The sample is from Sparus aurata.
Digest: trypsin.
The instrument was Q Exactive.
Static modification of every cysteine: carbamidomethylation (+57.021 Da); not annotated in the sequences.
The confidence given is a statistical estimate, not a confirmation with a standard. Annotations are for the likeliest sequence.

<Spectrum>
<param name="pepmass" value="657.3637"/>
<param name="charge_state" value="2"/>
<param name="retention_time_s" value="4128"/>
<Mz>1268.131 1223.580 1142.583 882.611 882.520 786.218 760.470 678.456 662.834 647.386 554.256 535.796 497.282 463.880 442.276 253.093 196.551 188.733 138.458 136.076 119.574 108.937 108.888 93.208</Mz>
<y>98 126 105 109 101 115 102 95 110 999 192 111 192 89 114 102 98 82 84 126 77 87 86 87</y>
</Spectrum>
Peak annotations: immonium Y at 136.076, DH internal at 253.093, b5 at 554.256, y5 at 647.386, y6 at 760.470
Proposed peptide: LSTDHIPVLYR
Reliability: 0.60
Observed mass: 1312.713 Da